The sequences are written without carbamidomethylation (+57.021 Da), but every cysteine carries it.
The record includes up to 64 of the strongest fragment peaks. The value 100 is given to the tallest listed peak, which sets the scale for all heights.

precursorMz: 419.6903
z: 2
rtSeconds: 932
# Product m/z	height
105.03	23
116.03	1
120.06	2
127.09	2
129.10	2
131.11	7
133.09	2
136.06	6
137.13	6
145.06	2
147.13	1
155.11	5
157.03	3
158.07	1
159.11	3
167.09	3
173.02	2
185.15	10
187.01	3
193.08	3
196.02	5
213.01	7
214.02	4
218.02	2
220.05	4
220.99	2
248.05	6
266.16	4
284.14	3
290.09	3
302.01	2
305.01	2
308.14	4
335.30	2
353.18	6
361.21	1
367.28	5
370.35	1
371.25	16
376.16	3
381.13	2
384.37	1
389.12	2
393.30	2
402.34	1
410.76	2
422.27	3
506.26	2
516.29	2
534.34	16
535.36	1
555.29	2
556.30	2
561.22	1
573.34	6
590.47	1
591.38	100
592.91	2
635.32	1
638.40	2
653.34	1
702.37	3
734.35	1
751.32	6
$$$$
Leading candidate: SCGYSVR[Label:13C(6)15N(4)] - 99%
PTMs: a heavy SILAC label on R7
Chemical formula: C27[13C]6H53N7[15N]4O12S
Calculated monoisotopic mass: 837.3679 Da
Mass error: -2.2 ppm
Explained intensity: 59%
Bonds covered: 6 of 6
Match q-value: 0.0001
Protein: ATP-dependent RNA helicase A (DHX9, Q08211)
Protein's organism: Homo sapiens
Order not shown by the fragments: none
Assigned peaks:
m/z 136.06: Imm-Y
m/z 167.09: y(1)-H2O
m/z 185.15: y(1)
m/z 220.05: a(2)
m/z 248.05: b(2)
m/z 266.16: y(2)-H2O
m/z 284.14: y(2)
m/z 305.01: b(3)
m/z 353.18: y(3)-H2O
m/z 371.25: y(3)
m/z 376.16: y(6)²⁺
m/z 410.76: prec-H2O²⁺
m/z 516.29: y(4)-H2O
m/z 534.34: y(4)
m/z 535.36: y(4) M+1
m/z 573.34: y(5)-H2O
m/z 591.38: y(5)
m/z 751.32: y(6)

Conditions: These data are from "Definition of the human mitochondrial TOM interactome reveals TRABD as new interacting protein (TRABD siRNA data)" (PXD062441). Origin (species): Homo sapiens. Conditions of this sample: strain: HEK293 Flp-In T-REx; material: whole cell lysate; medium: SILAC DMEM high glucose with 10% dialyzed FBS; time: 72 h after siRNA transfection; silac mix: TRABD siRNA versus non-targeting siRNA. Protease: trypsin. Instrument = Orbitrap Ascend; fragmentation = HCD. Low-resolution MS/MS; allow 0.5 m/z on fragment masses.